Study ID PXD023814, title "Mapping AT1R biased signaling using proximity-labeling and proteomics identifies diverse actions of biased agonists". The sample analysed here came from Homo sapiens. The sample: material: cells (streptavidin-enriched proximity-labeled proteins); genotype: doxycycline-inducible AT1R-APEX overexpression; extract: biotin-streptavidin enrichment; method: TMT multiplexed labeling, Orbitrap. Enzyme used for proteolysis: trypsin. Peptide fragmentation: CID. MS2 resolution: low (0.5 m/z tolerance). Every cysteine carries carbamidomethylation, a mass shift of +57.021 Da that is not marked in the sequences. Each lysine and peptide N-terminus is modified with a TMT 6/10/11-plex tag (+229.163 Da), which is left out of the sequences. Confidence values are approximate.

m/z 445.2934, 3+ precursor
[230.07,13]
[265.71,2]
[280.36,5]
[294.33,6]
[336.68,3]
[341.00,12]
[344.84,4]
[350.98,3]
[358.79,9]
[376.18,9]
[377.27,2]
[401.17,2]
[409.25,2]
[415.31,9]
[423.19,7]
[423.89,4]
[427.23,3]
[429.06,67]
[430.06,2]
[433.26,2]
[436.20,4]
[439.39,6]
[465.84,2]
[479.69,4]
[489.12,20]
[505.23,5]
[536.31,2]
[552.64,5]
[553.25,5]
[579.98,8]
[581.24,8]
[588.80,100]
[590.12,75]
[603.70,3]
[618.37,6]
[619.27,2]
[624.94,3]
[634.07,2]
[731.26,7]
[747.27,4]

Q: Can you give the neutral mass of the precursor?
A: Using (m/z − 1.00728) × 3, the mass is 1332.858 Da.

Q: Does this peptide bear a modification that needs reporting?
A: No modifications to list.

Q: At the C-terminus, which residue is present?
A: Lysine [K].

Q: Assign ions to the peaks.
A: 358.79 [y4++], 376.18 [y1], 415.31 [y5++], 423.19 [b5++], 489.12 [y2], 505.23 [b2], 618.37 [b3], 619.27 [b3 iso1]

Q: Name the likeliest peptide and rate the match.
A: FQIQVIK
P(correct): 0.95

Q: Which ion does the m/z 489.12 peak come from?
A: The ion observed at m/z 489.12 is y2. It represents the last 2 residues (IK), charge 1+.

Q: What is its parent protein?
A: Spectrin beta chain, non-erythrocytic 4 (SPTBN4, Q9H254), residues 164 to 170.

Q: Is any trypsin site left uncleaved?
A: None.

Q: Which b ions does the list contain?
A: b2, b3 and b5.